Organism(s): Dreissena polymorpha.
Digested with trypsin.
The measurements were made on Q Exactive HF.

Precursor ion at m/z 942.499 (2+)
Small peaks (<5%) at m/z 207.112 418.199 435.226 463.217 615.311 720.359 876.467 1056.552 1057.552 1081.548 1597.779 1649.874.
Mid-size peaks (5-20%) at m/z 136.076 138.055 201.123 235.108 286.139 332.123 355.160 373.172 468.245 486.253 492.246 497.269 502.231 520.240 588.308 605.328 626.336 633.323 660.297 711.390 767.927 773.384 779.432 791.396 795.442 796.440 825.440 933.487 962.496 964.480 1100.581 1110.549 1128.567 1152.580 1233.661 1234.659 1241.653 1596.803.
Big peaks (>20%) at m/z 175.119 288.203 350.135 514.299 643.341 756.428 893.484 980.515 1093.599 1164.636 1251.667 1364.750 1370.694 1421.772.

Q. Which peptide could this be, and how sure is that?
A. FSDLGLSALSHIEPEIR, probability 0.99

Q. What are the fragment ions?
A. y1 at 175.119, internal LS at 201.123, a2 at 207.112, b2 at 235.108, internal DLG at 286.139, y2 at 288.203, b3-H2O at 332.123, b3 at 350.135, internal SDLG at 373.172, a4 at 435.226, b4 at 463.217, a5 at 492.246, y4-NH3 at 497.269, b5-H2O at 502.231, y4 at 514.299, b5 at 520.240, a6 at 605.328, b6-H2O at 615.311, y11++ at 626.336, b6 at 633.323, y5 at 643.341, y13++ at 711.390, b7 at 720.359, y6 at 756.428, y14++ at 767.927, b8-H2O at 773.384, b8 at 791.396, y15++ at 825.440, y7 at 893.484, precursor-H2O++ at 933.487, y8-H2O at 962.496, y8 at 980.515, y9 at 1093.599, b11-H2O at 1110.549, b11 at 1128.567, y10 at 1164.636, y11-H2O at 1233.661, y11-H2O iso1 at 1234.659, b12 at 1241.653, y11 at 1251.667, y12 at 1364.750, b13 at 1370.694, y13 at 1421.772, b15 at 1596.803, y15 at 1649.874

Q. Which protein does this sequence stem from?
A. KY-like immunoglobulin-like domain-containing protein (DPMN_098605, A0A9D4LCH7), residues 18 to 34.

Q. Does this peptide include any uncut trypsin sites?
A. The peptide contains none.

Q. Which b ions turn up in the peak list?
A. b2, b3, b4, b5, b6, b7, b8, b11, b12, b13 and b15.